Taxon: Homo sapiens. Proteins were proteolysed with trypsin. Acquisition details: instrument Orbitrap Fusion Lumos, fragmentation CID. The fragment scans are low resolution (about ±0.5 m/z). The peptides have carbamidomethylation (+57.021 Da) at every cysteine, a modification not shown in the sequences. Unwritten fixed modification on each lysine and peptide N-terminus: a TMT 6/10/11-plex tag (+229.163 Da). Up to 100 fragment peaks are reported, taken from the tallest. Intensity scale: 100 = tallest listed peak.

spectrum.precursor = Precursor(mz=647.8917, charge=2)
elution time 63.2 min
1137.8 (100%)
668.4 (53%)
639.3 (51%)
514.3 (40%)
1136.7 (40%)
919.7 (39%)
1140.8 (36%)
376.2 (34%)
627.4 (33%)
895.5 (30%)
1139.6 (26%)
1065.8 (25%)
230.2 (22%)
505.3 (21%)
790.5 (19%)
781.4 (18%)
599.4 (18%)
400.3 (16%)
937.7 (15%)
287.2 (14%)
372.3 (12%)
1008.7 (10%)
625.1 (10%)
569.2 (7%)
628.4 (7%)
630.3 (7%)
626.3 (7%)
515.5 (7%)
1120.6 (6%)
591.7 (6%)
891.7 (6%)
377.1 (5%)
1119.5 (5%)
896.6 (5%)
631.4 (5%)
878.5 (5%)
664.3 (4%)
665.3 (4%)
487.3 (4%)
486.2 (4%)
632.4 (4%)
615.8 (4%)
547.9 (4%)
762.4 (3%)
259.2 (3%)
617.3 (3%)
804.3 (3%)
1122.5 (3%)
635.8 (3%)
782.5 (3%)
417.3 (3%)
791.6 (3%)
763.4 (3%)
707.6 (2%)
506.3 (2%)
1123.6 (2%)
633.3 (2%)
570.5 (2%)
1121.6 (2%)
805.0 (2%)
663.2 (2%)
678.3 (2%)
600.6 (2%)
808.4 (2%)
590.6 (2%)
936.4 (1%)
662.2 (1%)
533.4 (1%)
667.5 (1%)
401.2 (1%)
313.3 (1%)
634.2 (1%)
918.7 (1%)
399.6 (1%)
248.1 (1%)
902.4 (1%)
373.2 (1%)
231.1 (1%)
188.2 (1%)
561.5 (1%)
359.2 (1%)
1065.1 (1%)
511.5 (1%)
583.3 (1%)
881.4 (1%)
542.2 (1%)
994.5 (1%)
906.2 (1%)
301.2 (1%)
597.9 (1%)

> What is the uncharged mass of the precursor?
The m/z less the proton mass (1.00728), all multiplied by 2, is 1293.769 Da.

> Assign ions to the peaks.
ion	m/z
y(1) +K	376.2
y(2) +E	505.3
y(3) +Y	668.4
y(4) +I	781.4
y(5) +N	895.5
y(6) +L	1008.7
b(1) +G	287.2
b(2) +L	400.3
b(3) +N	514.3
b(4) +I	627.4
b(5) +Y	790.5
b(6) +E	919.7
y(2)-H2O	487.3
y(5)-NH3	878.5
a(1)	259.2
a(2)	372.3
a(3)	486.2
a(4)	599.4
precursor-H2O++	639.3
y(1) isotope	377.1
b(2) isotope	401.2
y(2) isotope	506.3
b(3) isotope	515.5
b(4) isotope	628.4
y(4) isotope	782.5
b(5) isotope	791.6
y(5) isotope	896.6

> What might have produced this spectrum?
GLNIYEK - very strong

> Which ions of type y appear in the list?
y1, y2, y3, y4, y5 and y6.

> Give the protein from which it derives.
Ezrin (EZR, P15311), residues 224 to 230.